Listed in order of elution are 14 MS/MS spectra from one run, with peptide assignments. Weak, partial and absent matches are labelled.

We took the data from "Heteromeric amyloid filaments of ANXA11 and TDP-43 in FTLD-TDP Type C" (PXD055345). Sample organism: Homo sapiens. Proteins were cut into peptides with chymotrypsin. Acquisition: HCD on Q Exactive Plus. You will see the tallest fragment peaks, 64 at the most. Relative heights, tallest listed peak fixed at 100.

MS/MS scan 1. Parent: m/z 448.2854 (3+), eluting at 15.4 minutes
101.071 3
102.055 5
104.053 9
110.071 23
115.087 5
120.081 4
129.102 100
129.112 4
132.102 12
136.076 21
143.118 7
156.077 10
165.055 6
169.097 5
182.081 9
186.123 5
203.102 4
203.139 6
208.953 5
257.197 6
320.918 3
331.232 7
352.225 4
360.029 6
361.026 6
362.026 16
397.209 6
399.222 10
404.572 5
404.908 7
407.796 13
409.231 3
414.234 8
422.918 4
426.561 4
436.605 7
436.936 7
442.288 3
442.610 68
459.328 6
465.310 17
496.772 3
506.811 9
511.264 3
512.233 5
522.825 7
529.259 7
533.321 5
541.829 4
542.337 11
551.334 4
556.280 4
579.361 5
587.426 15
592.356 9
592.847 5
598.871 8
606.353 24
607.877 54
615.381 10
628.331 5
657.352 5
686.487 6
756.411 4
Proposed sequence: no confident match

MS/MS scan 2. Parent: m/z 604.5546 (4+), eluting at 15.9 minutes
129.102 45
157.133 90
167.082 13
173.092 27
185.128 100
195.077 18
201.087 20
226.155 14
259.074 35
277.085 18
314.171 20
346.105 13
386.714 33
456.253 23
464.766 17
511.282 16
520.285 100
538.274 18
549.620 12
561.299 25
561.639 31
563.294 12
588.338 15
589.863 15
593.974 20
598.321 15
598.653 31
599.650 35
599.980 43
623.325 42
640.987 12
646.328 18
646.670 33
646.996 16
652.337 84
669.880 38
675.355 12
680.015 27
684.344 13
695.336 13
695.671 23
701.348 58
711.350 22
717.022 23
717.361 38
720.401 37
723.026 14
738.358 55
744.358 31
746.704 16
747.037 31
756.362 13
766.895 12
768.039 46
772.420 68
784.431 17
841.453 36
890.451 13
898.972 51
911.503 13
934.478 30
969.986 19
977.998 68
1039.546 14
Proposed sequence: LAEM(+15.99)SADNQTC(+57.02)GKRNIHGRKL
Match probability: 0.99
Marked peaks: [(589.863, "y10++"), (669.880, "y11++"), (720.401, "y12++"), (784.431, "y13++"), (841.453, "y14++"), (561.299, "y14+++"), (898.972, "y15++"), (599.650, "y15+++"), (934.478, "y16++"), (623.325, "y16+++"), (977.998, "y17++"), (652.337, "y17+++"), (701.348, "y18+++"), (744.358, "y19+++"), (768.039, "y20+++"), (185.128, "b2"), (314.171, "b3"), (890.451, "y15-NH3++"), (157.133, "a2"), (173.092, "int AE-CO"), (201.087, "int AE"), (259.074, "int EM(+15.99)-H2O"), (277.085, "int EM(+15.99)"), (561.639, "y14+++ M+1"), (599.980, "y15+++ M+1")]

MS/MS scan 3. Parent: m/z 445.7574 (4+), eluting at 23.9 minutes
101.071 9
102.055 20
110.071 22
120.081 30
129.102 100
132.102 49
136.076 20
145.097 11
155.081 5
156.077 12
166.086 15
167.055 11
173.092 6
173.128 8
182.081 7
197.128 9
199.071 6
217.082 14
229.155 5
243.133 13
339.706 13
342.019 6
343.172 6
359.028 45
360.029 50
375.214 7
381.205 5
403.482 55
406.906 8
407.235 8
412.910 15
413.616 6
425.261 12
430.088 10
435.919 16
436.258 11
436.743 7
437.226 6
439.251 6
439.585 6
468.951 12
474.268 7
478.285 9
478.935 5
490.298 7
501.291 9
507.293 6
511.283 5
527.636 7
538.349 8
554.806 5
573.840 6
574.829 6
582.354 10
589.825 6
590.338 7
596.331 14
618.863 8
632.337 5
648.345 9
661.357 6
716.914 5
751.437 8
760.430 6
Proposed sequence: no confident match

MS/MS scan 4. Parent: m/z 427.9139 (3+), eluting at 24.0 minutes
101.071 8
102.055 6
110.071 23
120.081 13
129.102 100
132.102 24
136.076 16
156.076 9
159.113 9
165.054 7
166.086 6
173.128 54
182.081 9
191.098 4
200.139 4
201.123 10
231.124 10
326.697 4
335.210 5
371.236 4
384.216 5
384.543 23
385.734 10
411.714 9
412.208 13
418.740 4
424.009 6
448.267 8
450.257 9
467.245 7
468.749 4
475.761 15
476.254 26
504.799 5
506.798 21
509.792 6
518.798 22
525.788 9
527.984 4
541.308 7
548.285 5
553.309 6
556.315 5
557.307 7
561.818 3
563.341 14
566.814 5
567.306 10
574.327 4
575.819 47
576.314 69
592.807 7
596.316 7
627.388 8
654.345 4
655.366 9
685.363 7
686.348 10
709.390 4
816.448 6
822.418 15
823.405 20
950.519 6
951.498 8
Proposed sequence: TVKHELRTANL
Match probability: 0.95
Marked peaks: [(132.102, "y1"), (574.327, "y5"), (541.308, "y9++"), (201.123, "b2"), (518.798, "b9++"), (575.819, "b10++"), (556.315, "y5-H2O"), (557.307, "y5-NH3"), (468.749, "y8-NH3++"), (448.267, "b4-H2O"), (509.792, "b9-H2O++"), (566.814, "b10-H2O++"), (567.306, "b10-NH3++"), (173.128, "a2"), (102.055, "Imm-E"), (110.071, "Imm-H")]

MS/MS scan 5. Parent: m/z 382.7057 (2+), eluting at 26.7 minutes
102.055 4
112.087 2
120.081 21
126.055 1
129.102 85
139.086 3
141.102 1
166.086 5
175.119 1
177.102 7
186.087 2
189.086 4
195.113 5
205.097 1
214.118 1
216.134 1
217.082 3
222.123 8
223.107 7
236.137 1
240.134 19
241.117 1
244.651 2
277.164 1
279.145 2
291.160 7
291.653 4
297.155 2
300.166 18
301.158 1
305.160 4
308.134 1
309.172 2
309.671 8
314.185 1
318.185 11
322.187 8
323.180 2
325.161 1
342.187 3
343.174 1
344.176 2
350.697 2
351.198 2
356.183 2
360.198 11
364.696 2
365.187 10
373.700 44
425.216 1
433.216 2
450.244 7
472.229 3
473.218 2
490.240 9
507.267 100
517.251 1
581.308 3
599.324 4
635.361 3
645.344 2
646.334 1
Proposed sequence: KEGARGF
Match probability: 0.70
Other possibilities: KEGRAGF 0.05
Different peptides fit this precursor.
Marked peaks under the best match: [(166.086, "y1"), (223.107, "y2"), (450.244, "y4"), (507.267, "y5"), (599.324, "b6"), (300.166, "b6++"), (205.097, "y2-H2O"), (433.216, "y4-NH3"), (490.240, "y5-NH3"), (240.134, "b2-H2O"), (241.117, "b2-NH3"), (297.155, "b3-H2O"), (581.308, "b6-H2O"), (291.160, "b6-H2O++"), (291.653, "b6-NH3++"), (373.700, "precursor-H2O++"), (342.187, "int GARG"), (102.055, "Imm-E"), (112.087, "Imm-R-NH3"), (120.081, "Imm-F")]

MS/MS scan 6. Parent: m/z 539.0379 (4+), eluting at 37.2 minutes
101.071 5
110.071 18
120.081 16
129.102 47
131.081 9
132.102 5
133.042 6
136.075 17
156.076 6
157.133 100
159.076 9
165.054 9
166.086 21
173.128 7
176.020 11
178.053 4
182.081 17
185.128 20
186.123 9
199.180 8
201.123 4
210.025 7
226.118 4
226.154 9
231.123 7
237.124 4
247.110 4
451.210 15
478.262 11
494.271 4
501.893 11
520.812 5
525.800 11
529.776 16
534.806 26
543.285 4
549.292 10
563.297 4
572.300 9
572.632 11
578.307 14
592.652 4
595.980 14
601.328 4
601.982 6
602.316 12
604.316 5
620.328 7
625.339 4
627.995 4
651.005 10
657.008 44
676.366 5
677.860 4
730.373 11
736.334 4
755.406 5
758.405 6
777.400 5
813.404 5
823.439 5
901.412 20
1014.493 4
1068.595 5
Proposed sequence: AISAGKKEEPKLPQQSHSAF
Match probability: 0.90
Marked peaks: [(166.086, "y1"), (237.124, "y2"), (901.412, "y8"), (451.210, "y8++"), (1014.493, "y9"), (620.328, "y11++"), (813.404, "y14++"), (604.316, "y16+++"), (627.995, "y17+++"), (657.008, "y18+++"), (185.128, "b2"), (157.133, "a2"), (101.071, "Imm-Q"), (110.071, "Imm-H"), (120.081, "Imm-F")]

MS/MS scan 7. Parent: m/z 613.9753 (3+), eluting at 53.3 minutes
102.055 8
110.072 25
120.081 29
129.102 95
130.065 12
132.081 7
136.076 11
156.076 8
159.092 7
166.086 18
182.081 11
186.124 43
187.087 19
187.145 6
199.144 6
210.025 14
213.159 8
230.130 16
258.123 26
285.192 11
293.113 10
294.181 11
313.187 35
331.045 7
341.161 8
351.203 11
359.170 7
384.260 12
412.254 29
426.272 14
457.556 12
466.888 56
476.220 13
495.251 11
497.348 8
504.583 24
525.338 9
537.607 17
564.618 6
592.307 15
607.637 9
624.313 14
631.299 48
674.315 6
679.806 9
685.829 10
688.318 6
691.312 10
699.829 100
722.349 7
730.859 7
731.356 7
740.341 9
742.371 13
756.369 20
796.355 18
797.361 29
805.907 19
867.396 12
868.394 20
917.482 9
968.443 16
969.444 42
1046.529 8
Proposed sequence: unassigned

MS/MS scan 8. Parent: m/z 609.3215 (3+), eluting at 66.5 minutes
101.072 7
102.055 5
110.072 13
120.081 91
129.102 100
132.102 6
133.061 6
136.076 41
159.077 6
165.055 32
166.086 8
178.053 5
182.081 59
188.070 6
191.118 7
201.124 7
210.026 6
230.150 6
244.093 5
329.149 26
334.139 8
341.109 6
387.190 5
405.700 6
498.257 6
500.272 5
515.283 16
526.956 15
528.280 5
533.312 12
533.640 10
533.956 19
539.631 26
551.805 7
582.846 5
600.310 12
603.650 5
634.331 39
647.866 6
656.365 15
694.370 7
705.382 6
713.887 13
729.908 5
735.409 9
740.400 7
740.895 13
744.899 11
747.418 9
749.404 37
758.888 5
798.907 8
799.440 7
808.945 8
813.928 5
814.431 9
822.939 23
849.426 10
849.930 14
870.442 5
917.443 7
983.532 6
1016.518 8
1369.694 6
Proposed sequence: KTGLDIGRNKVEDAFY
Match probability: 0.90
Marked peaks: [(182.081, "y1"), (329.149, "y2"), (798.907, "y14++"), (849.426, "y15++"), (230.150, "b2"), (515.283, "b5"), (713.887, "b13++"), (749.404, "b14++"), (822.939, "b15++"), (498.257, "b5-NH3"), (533.312, "b10-H2O++"), (582.846, "b11-H2O++"), (740.400, "b14-H2O++"), (740.895, "b14-NH3++"), (813.928, "b15-H2O++"), (814.431, "b15-NH3++"), (603.650, "precursor-NH3+++"), (159.077, "int TG"), (334.139, "int DAF"), (387.190, "int TGLD"), (102.055, "Imm-E"), (120.081, "Imm-F"), (136.076, "Imm-Y"), (849.930, "y15++ M+1")]

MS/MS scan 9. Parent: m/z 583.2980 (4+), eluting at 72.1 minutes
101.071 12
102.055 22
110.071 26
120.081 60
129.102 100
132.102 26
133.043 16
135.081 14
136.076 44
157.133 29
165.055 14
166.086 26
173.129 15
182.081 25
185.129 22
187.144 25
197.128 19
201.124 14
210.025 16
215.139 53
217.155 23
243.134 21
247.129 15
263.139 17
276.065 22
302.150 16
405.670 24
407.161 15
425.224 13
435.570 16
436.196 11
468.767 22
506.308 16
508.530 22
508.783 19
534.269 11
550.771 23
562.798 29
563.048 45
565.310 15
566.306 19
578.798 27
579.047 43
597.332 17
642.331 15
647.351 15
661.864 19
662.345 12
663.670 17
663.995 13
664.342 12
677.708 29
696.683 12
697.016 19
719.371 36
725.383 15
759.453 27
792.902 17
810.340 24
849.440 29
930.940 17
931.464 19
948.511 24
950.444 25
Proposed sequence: ELVKM(+15.99)EFDEKELRREISY
Match probability: 0.98
Marked peaks: [(182.081, "y1"), (468.767, "y7++"), (597.332, "y9++"), (661.864, "y10++"), (719.371, "y11++"), (792.902, "y12++"), (930.940, "y14++"), (663.670, "y15+++"), (696.683, "y16+++"), (243.134, "b2"), (102.055, "a1"), (215.139, "a2"), (578.798, "precursor-H2O++++"), (579.047, "precursor-NH3++++"), (120.081, "Imm-F"), (136.076, "Imm-Y"), (697.016, "y16+++ M+1")]

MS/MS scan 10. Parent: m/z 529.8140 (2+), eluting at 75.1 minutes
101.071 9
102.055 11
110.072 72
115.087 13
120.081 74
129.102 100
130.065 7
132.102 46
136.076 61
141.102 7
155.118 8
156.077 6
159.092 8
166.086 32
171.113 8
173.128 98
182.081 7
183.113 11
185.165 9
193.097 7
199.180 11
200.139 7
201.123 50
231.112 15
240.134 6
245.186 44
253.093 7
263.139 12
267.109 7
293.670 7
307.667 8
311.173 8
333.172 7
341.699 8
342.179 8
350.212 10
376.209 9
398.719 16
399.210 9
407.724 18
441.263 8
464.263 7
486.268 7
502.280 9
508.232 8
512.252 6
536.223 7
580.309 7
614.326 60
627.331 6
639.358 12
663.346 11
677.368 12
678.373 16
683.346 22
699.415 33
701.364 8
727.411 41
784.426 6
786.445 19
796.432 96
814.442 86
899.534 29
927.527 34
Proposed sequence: LRESQISLL
Match probability: 0.85
Marked peaks: [(132.102, "y1"), (245.186, "y2"), (486.268, "b4"), (614.326, "b5"), (307.667, "b5++"), (727.411, "b6"), (814.442, "b7"), (407.724, "b7++"), (927.527, "b8"), (464.263, "b8++"), (796.432, "b7-H2O"), (398.719, "b7-H2O++"), (399.210, "b7-NH3++"), (699.415, "a6"), (786.445, "a7"), (899.534, "a8"), (101.071, "Imm-Q"), (102.055, "Imm-E")]

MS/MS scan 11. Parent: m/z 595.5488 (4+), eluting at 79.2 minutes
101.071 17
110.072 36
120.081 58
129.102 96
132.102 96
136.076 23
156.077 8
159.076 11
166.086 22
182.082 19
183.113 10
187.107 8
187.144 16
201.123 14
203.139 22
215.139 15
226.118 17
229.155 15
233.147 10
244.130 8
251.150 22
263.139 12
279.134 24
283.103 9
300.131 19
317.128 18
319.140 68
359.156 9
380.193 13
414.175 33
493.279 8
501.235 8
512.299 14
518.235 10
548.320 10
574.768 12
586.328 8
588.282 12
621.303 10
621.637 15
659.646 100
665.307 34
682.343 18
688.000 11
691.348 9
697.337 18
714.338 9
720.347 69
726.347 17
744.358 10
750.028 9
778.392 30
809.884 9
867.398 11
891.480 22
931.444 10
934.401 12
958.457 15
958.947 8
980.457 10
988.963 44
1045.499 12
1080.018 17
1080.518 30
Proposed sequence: DKDAGKRDDFIGRC(+57.02)QVDLSAL
Match probability: 0.98
Marked peaks: [(132.102, "y1"), (203.139, "y2"), (244.130, "b2"), (359.156, "b3"), (501.235, "b9++"), (574.768, "b10++"), (588.282, "b15+++"), (931.444, "b16++"), (621.303, "b16+++"), (988.963, "b17++"), (659.646, "b17+++"), (1045.499, "b18++"), (697.337, "b18+++"), (726.347, "b19+++"), (750.028, "b20+++"), (226.118, "b2-H2O"), (980.457, "b17-NH3++"), (1080.018, "b19-H2O++"), (1080.518, "b19-NH3++"), (101.071, "Imm-Q"), (120.081, "Imm-F"), (621.637, "b16+++ M+1")]

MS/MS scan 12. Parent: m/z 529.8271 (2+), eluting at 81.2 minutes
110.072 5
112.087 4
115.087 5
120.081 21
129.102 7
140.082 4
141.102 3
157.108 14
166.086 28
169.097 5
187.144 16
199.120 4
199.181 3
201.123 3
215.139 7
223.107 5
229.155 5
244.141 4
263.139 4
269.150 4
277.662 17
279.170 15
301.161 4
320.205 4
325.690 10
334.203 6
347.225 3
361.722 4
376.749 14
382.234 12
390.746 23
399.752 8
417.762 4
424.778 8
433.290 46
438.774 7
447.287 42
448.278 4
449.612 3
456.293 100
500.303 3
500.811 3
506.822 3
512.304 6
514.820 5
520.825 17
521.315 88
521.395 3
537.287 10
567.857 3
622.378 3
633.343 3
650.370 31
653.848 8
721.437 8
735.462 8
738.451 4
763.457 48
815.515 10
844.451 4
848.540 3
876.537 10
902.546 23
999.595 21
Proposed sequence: RSGPRLIIF
Match probability: 0.99
Marked peaks: [(166.086, "y1"), (279.170, "y2"), (815.515, "y7"), (902.546, "y8"), (244.141, "b2"), (301.161, "b3"), (277.662, "b5++"), (334.203, "b6++"), (390.746, "b7++"), (447.287, "b8++"), (399.752, "y7-NH3++"), (537.287, "b5-NH3"), (269.150, "b5-NH3++"), (650.370, "b6-NH3"), (325.690, "b6-NH3++"), (763.457, "b7-NH3"), (382.234, "b7-NH3++"), (876.537, "b8-NH3"), (438.774, "b8-NH3++"), (520.825, "precursor-H2O++"), (521.315, "precursor-NH3++"), (112.087, "Imm-R-NH3"), (120.081, "Imm-F")]

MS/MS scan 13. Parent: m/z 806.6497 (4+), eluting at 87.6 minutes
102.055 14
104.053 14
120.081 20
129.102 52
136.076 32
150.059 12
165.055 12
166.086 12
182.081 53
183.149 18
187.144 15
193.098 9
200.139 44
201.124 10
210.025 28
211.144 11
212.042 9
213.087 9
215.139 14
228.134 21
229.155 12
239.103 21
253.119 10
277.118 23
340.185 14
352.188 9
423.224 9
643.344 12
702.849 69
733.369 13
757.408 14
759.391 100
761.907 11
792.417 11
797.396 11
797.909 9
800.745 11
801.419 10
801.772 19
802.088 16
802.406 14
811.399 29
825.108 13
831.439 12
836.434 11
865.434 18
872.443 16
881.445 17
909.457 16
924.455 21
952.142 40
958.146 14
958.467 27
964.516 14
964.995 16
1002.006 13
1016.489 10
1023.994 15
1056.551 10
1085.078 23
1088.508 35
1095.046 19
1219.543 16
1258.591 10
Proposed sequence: RIETRVSSSC(+57.02)LDLPDSTEEKGAPIETLGY
Match probability: 0.90
Marked peaks: [(182.081, "y1"), (239.103, "y2"), (352.188, "y3"), (792.417, "y7"), (702.849, "b12++"), (759.391, "b13++"), (865.434, "b15++"), (1023.994, "b18++"), (1088.508, "b19++"), (811.399, "b22+++"), (881.445, "b24+++"), (924.455, "b25+++"), (958.146, "b26+++"), (802.406, "precursor-NH3++++"), (340.185, "int PIE"), (102.055, "Imm-E"), (136.076, "Imm-Y")]

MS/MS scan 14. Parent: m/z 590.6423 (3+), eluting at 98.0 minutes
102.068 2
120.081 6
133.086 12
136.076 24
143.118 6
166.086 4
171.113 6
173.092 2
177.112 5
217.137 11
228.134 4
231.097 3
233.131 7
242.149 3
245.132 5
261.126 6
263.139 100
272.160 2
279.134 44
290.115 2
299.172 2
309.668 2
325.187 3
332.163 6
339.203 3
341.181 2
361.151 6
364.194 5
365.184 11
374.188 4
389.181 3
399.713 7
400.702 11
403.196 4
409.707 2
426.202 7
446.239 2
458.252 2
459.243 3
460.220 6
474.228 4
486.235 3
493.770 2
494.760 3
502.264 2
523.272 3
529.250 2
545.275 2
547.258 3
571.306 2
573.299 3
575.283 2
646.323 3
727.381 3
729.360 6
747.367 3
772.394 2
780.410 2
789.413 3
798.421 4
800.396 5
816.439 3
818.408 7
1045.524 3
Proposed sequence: M(+15.99)IAQSVTAVAGLVSYPF
Match probability: 0.99
Marked peaks: [(166.086, "y1"), (263.139, "y2"), (426.202, "y3"), (261.126, "b2"), (332.163, "b3"), (460.220, "b4"), (547.258, "b5"), (646.323, "b6"), (747.367, "b7"), (818.408, "b8"), (1045.524, "b11"), (529.250, "b5-H2O"), (729.360, "b7-H2O"), (800.396, "b8-H2O"), (233.131, "a2"), (143.118, "int AV-CO"), (171.113, "int AV"), (173.092, "int TA"), (228.134, "int VAG"), (242.149, "int AVA"), (272.160, "int VTA"), (299.172, "int AVAG"), (120.081, "Imm-F"), (136.076, "Imm-Y")]